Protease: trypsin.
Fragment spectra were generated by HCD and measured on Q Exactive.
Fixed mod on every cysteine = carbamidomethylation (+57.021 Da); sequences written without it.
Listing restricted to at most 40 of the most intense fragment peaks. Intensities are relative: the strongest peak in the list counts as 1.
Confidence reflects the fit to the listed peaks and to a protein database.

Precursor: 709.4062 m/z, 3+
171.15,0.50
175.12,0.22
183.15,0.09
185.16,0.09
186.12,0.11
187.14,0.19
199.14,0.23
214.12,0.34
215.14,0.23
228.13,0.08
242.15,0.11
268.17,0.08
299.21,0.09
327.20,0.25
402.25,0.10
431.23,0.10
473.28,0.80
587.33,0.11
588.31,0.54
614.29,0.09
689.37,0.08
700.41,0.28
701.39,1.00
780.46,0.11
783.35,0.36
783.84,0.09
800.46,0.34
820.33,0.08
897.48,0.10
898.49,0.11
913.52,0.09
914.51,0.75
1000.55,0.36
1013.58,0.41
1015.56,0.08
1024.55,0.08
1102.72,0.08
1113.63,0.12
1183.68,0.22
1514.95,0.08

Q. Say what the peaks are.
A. 175.12 -> y1 +R, 402.25 -> y3 +NI, 473.28 -> y4 +A, 588.31 -> y5 +N(+0.98), 701.39 -> y6 +L, 800.46 -> y7 +V, 914.51 -> y8 +N, 1013.58 -> y9 +V, 1183.68 -> y11 +GI, 199.14 -> b2 +VV, 780.46 -> b9, 1000.55 -> b11 +YG, 1113.63 -> b12 +I, 897.48 -> y8-NH3, 171.15 -> a2, 186.12 -> VN-CO internal, 214.12 -> VN internal, 228.13 -> NI internal, 268.17 -> GPL internal, 327.20 -> IVN internal, 431.23 -> GPLY internal, 898.49 -> y8-NH3 M+1

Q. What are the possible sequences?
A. VVGGLSGPLYGIVNVLN(+0.98)ANIR, 0.99

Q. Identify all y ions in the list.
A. y1, y3, y4, y5, y6, y7, y8, y9 and y11.